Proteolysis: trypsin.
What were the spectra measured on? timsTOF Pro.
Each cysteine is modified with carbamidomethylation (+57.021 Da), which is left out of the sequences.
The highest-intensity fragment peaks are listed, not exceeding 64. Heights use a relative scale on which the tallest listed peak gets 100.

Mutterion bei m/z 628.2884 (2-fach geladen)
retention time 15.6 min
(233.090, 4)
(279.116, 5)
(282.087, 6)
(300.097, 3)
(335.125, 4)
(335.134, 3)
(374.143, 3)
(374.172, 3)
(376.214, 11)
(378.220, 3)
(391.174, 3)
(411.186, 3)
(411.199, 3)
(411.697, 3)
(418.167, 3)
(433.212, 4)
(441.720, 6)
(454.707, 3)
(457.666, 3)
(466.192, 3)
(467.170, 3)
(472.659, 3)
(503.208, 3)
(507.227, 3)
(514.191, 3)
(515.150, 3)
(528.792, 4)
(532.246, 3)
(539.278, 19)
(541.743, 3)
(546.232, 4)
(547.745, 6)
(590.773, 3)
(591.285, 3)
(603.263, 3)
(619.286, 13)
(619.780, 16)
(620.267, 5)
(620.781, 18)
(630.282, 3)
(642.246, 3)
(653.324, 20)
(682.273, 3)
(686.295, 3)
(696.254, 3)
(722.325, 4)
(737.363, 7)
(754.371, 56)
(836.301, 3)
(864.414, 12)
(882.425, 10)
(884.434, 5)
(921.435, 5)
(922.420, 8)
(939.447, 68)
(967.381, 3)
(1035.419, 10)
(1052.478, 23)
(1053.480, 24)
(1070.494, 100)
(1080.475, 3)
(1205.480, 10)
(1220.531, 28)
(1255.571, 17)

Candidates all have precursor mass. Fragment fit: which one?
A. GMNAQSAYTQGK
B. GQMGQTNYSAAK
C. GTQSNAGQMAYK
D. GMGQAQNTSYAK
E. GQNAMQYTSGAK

GQMGQTNYSAAK, labeled B. b and y ions with a match: 4 for A, 11 for B, 2 for C, 3 for D and 2 for E.

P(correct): 0.99
Peak labels:
y4	376.214
y5	539.278
y6	653.324
y7	754.371
y8	882.425
y8²⁺	441.720
y9	939.447
y10	1070.494
b4	374.143
b6	603.263
b9	967.381
y8-H2O	864.414
y8-NH3²⁺	433.212
y9-H2O	921.435
y9-NH3	922.420
y10-H2O	1052.478
y10-NH3	1053.480
y11-H2O²⁺	590.773
b3-NH3	300.097
precursor-H2O²⁺	619.286
precursor-NH3²⁺	619.780
precursor	1255.571
int TNYS	466.192